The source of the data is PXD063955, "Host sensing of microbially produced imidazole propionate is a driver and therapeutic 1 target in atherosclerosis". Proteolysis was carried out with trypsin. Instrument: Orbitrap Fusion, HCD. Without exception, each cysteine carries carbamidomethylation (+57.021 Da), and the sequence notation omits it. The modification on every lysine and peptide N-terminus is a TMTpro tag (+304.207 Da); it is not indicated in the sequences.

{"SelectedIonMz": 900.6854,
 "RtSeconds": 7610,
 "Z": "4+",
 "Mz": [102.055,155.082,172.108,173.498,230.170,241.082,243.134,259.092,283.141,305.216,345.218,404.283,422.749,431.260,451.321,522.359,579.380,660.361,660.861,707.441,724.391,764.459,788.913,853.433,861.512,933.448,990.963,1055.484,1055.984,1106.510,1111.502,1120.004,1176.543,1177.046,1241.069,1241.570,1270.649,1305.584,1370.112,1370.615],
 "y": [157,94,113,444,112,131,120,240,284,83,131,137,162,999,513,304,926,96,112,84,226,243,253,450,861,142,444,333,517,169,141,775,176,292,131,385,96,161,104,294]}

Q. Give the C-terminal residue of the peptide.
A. K = lysine.

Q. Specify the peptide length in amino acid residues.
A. Its length is 26 residues.

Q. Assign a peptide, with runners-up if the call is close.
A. VTEGTIREEQEECDEELEEEPGQGAK
ID confidence: confident

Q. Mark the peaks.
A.
imm(E) 102.055
int. PG 155.082
int. EE-H2O 241.082
int. EL 243.134
int. EE 259.092
int. PGQ 283.141
intact tag 305.216
b1 404.283
y6-NH3 2+ 422.749
y6 2+ 431.260
y1 451.321
y2 522.359
y3 579.380
b9 2+ 660.361
b9 2+ iso1 660.861
y4 707.441
b10 2+ 724.391
y5 764.459
b11 2+ 788.913
b12 2+ 853.433
y6 861.512
b13 2+ 933.448
b14 2+ 990.963
b15 2+ 1055.484
b15 2+ iso1 1055.984
b16-NH3 2+ 1111.502
b16 2+ 1120.004
b17 2+ 1176.543
b17 2+ iso1 1177.046
b18 2+ 1241.069
b19 2+ 1305.584
b20 2+ 1370.112
b20 2+ iso1 1370.615

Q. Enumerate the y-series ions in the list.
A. y1, y2, y3, y4, y5 and y6.